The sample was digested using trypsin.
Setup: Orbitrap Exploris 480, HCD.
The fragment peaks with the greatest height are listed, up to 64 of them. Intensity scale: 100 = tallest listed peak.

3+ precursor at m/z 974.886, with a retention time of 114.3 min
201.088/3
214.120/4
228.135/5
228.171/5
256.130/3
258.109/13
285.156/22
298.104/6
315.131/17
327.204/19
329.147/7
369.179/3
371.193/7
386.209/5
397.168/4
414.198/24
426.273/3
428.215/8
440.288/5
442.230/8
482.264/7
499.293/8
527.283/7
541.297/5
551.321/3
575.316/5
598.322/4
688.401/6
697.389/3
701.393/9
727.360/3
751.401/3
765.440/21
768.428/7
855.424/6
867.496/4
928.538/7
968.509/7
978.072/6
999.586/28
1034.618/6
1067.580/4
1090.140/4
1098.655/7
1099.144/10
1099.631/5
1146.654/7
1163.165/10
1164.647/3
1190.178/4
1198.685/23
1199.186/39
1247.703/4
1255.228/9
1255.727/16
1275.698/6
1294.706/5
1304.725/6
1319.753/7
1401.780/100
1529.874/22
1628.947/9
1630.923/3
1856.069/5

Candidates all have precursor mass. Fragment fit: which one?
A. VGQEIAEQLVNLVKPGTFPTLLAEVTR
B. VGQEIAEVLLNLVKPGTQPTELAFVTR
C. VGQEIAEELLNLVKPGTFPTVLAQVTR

VGQEIAEQLVNLVKPGTFPTLLAEVTR, option A.

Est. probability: 0.99
What each peak is: 575.32 is y5, 688.40 is y6, 999.59 is y9, 1146.65 is y10, 1247.70 is y11, 1304.73 is y12, 1401.78 is y13, 701.39 is y13^2, 1529.87 is y14, 765.44 is y14^2, 1628.95 is y15, 1856.07 is y17, 928.54 is y17^2, 978.07 is y18^2, 1034.62 is y19^2, 1163.17 is y21^2, 1198.69 is y22^2, 1255.23 is y23^2, 1319.75 is y24^2, 285.16 is b3, 414.20 is b4, 527.28 is b5, 598.32 is b6, 727.36 is b7, 855.42 is b8, 968.51 is b9, 1067.58 is b10, 1294.71 is b12, 1090.14 is y20-17^2, 1190.18 is y22-17^2, 499.29 is a5, 201.09 is int AE, 214.12 is int VN, 228.14 is int NL, 228.17 is int VK, 256.13 is int PGT, 258.11 is int QE, 315.13 is int GQE, 327.20 is int LVN, 329.15 is int AEQ, 371.19 is int QEI, 426.27 is int VNLV, 428.22 is int GQEI, 440.29 is int LVNL, 442.23 is int QEIA, 1199.19 is y22^2 13C, 1255.73 is y23^2 13C